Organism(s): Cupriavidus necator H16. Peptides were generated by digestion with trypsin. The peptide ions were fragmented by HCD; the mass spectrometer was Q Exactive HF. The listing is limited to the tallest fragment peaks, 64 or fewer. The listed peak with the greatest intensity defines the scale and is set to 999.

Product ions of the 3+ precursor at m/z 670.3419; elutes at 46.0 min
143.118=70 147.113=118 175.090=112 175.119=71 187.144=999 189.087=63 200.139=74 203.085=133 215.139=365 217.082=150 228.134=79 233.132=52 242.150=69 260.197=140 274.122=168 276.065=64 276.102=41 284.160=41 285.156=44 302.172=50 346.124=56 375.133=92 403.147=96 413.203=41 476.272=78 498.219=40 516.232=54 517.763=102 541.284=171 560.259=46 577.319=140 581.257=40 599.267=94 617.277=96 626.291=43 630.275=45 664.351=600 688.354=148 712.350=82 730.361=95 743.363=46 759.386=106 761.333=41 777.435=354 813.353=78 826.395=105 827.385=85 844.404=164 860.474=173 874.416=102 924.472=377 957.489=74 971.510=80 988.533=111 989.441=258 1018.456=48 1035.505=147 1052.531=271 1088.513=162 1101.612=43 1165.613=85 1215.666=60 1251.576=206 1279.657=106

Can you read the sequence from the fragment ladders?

From precursor m/z 670.3419 and charge 3+, the neutral mass comes to 2008.004 Da.

y series read C-terminus first; origin at water plus a proton (19.018):
y1 147.113: +128.095 = K
y2 260.197: +113.084 = L/I
y4 476.272: +216.075 = a gap consistent with D + T, or E + S
y5 577.319: +101.047 = T
y6 664.351: +87.032 = S
y7 777.435: +113.084 = L/I
y8 924.472: +147.037 = M(+15.99)
y9 1052.531: +128.059 = Q
y10 1165.613: +113.082 = L/I
y11 1279.657: +114.044 = N
Delta (MH+ - last y): 729.35 = a stretch that the mass alone does not identify

b ions read from the N-terminal end; the starting point is a proton (1.007):
b2 215.139: +214.132 = a gap consistent with L/I + T
b3 302.172: +87.033 = S
b5 560.259: +258.087 = maybe E + E
b6 617.277: +57.018 = G
b7 730.361: +113.084 = L/I
b8 844.404: +114.043 = N
b9 957.489: +113.085 = L/I

Partial sequence: [214.132]S[258.087]GLNLQM(ox)LST[216.075]LK. Any L could be I.

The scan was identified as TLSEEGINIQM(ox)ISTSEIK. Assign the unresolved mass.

TL weighs 214.132, for the gap of 214.132.
EE weighs 258.085, for the gap of 258.087.
SE weighs 216.075, for the gap of 216.075.
The peptide's calculated mass is 2008.003 Da.

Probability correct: 99%
Fragment annotation: 147.11 -> y1, 187.14 -> a2, 189.09 -> int(ST), 200.14 -> int(IN-CO), 215.14 -> b2, 217.08 -> int(SE), 228.13 -> int(IN), 242.15 -> int(IQ), 260.20 -> y2, 276.10 -> int(QM(ox)), 284.16 -> b3-H2O, 285.16 -> int(GIN), 302.17 -> b3, 346.12 -> int(SEE), 403.15 -> int(SEEG), 413.20 -> b4-H2O, 476.27 -> y4, 517.76 -> y9-H2O++, 560.26 -> b5, 577.32 -> y5, 599.27 -> b6-H2O, 617.28 -> b6, 664.35 -> y6, 688.35 -> y12-NH3++, 712.35 -> b7-H2O, 730.36 -> b7, 777.44 -> y7, 826.40 -> b8-H2O, 827.39 -> b8-NH3, 844.40 -> b8, 860.47 -> y8-CH4SO, 924.47 -> y8, 957.49 -> b9, 988.53 -> y9-CH4SO, 1035.51 -> y9-NH3, 1052.53 -> y9, 1101.61 -> y10-CH4SO, 1165.61 -> y10, 1215.67 -> y11-CH4SO, 1279.66 -> y11